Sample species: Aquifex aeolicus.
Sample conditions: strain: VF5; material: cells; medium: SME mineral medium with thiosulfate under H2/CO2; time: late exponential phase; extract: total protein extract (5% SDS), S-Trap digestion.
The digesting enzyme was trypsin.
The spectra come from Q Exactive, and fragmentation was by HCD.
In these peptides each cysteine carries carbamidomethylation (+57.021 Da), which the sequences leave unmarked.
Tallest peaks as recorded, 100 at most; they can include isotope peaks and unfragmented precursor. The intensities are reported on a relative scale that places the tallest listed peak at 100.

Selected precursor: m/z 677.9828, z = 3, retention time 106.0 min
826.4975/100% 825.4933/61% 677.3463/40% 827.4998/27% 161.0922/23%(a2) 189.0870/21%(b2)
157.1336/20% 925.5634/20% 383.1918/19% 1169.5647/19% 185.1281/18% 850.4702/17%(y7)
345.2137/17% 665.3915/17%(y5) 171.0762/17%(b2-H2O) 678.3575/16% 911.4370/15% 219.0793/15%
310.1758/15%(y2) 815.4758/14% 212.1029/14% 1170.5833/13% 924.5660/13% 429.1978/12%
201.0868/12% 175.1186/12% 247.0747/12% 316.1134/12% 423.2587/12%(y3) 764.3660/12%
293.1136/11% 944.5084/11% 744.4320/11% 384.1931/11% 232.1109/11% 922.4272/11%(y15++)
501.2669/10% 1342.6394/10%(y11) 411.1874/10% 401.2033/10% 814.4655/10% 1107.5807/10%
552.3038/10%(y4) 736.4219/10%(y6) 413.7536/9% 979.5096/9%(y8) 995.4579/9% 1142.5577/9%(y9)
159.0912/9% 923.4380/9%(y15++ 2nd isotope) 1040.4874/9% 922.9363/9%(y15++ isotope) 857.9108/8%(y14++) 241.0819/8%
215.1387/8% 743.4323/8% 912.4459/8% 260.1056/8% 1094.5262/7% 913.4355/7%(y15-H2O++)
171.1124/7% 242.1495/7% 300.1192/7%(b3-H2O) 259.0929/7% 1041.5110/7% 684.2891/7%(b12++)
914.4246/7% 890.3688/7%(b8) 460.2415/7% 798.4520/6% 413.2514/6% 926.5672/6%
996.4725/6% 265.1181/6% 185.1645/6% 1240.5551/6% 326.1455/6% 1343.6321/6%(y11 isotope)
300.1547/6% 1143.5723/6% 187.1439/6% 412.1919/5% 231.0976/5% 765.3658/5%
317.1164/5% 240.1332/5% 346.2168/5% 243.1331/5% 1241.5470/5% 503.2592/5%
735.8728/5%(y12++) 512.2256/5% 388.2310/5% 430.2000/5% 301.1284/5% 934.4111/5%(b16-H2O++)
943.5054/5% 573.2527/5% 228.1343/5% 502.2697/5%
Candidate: STEDEKAEYENALELYK, high, 99%
Modified residues: none
Elemental formula: C88H134N20O35
Precursor error: -2.7 ppm
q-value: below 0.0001
Source protein: Ancillary SecYEG translocon subunit/Cell division coordinator CpoB TPR domain-containing protein (aq_1247, O67290)
Protein positions: 87-103
Another precursor seems to contribute: IAEEFNFDNVR, charge 2, m/z 677.33; its peaks: y1 175.12 | b2 185.13 | y3 388.23 | y4 503.26 | y6 764.37 | y7 911.44 | y10 1240.56